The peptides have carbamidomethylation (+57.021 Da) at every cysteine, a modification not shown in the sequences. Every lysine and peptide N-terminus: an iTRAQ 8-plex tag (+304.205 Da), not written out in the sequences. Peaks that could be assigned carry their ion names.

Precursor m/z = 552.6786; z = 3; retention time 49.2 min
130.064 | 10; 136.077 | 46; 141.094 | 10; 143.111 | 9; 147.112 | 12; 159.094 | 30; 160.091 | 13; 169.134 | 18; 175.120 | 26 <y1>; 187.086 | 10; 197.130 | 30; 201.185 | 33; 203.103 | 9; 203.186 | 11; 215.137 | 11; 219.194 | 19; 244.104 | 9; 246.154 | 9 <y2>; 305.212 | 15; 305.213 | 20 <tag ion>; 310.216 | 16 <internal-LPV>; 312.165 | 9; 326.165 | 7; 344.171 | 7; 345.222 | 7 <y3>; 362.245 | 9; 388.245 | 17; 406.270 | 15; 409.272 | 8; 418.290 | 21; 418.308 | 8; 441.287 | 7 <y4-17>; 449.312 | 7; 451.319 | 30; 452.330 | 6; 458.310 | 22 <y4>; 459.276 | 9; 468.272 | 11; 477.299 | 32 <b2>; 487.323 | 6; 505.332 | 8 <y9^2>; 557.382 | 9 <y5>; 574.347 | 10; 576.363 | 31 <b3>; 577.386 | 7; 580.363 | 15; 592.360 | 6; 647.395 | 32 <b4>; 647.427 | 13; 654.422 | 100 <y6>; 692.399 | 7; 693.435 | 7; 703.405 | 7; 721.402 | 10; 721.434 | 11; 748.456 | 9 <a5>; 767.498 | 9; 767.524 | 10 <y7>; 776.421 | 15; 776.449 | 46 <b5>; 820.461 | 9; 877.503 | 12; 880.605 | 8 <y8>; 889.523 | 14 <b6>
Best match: TAVAELLPVLVAR
Chance of being right: 0.99
Elemental formula: C69[13C]7H134N19[15N]O20
Calculated monoisotopic mass: 1655.0288 Da
Share of listed intensity explained: 40%

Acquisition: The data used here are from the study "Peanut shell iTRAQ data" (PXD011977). Sample from Arachis hypogaea. Proteomic identification and quantitation of peanut shells under different treatment conditions. Samples were iTRAQ-labelled, pooled into two multiplexed sets, and each set was separated into high-pH reversed-phase fractions analysed by LC-MS/MS. The sample: run type: fraction series; material: shell; extract: high-pH reversed-phase peptide fraction; itraq channels: mixed treatment conditions. Digestion: trypsin. The instrument was TripleTOF 5600.